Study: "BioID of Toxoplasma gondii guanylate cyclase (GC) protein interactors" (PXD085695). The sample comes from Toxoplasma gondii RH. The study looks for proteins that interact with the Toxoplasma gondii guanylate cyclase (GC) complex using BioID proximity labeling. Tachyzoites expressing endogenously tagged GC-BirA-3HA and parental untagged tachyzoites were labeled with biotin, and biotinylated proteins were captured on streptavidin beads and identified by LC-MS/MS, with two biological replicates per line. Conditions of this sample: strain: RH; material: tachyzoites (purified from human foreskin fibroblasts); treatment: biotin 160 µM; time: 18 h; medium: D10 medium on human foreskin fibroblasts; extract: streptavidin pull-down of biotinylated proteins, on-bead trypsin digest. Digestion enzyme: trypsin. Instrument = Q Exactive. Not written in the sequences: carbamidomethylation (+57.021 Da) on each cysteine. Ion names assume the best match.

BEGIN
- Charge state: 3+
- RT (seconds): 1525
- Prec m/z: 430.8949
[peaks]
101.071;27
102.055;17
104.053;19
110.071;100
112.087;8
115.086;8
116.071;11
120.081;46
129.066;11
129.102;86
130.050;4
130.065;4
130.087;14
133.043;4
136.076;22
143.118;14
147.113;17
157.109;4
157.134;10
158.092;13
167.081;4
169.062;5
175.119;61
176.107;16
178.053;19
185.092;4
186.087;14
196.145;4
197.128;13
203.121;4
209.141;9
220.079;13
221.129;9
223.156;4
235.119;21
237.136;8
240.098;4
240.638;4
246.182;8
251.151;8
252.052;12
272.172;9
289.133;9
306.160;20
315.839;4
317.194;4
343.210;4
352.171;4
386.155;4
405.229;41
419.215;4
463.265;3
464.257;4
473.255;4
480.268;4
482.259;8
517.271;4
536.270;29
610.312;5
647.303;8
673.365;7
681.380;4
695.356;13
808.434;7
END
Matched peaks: 110.071 = immonium H, 175.119 = y1, 120.081 = immonium F, 158.092 = y1-NH3, 695.356 = y7, 272.172 = y2, 221.129 = a2, 112.087 = immonium R-NH3, 315.839 = y9 3+, 343.210 = y3, 240.638 = y4 2+, 473.255 = y9 2+, 480.268 = y4, 157.109 = y1-H2O
Ranked matches:
  FTPHLSGAHAPR | 0.85
  QLKEQQMVMR | 0.10
Different peptides fit this precursor.
Formula: C58H87N19O15
Calculated monoisotopic mass: 1289.6629 Da
Error: -0.0 ppm
Explained intensity: 32%
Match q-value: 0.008
Taxon: Toxoplasma gondii